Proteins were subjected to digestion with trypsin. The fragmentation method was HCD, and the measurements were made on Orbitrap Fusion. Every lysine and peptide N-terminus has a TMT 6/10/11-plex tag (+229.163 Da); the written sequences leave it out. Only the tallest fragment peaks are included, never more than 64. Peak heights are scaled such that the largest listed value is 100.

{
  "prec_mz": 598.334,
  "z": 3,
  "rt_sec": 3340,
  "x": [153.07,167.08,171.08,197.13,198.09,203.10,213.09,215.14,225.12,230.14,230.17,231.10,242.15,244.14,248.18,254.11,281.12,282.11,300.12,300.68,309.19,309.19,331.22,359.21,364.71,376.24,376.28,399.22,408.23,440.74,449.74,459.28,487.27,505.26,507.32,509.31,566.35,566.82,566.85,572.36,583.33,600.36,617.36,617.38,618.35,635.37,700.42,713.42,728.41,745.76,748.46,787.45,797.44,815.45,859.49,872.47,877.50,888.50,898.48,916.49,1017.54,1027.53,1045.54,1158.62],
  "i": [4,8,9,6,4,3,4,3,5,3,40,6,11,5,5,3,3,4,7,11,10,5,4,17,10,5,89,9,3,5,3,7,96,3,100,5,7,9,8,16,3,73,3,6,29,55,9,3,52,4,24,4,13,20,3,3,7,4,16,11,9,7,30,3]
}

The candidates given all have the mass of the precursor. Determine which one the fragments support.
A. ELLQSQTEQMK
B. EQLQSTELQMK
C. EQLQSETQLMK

Option B.

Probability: 99%
Peak assignments: 203.10 is internal TE-CO; 213.09 is internal TE-H2O; 230.17 is cleaved tag; 231.10 is internal TE; 242.15 is internal QL; 331.22 is a1; 359.21 is b1; 376.28 is y1; 459.28 is a2; 487.27 is b2; 507.32 is y2; 572.36 is a3; 583.33 is b3-NH3; 600.36 is b3; 617.36 is y3-H2O; 618.35 is y3-NH3; 635.37 is y3; 700.42 is a4; 728.41 is b4; 748.46 is y4; 787.45 is a5; 797.44 is b5-H2O; 815.45 is b5; 859.49 is y5-H2O; 877.50 is y5; 888.50 is a6; 898.48 is b6-H2O; 916.49 is b6; 1017.54 is a7; 1027.53 is b7-H2O; 1045.54 is b7; 1158.62 is b8